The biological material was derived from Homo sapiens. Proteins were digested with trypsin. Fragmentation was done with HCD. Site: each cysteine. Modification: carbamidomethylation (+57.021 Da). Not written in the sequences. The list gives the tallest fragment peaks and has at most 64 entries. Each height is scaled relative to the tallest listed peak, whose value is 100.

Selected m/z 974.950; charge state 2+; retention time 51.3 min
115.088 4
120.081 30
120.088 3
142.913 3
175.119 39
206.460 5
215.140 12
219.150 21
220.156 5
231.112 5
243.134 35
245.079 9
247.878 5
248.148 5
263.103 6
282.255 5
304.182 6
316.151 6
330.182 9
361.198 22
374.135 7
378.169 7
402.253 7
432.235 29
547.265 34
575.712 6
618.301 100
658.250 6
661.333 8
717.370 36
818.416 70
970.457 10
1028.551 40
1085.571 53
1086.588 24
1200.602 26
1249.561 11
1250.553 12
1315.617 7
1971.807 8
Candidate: IEFDEDDGPITVADAWR (confidence 99%)
Molecular formula: C86H125N21O31
Matched intensity: 74%
Cleavages seen: 12 of 16
Organism: Homo sapiens
Residues whose order the peaks leave open: I1-E2, F3-E5, P9-I10
Fragment ions: imm(F) (120.081), y1 (175.119), a2 (215.140), b2 (243.134), int. DE (245.079), int. FD (263.103), y2 (361.198), y3 (432.235), y4 (547.265), y5 (618.301), y6 (717.370), y7 (818.416), y9 (1028.551), y10 (1085.571), y11 (1200.602), y12 (1315.617)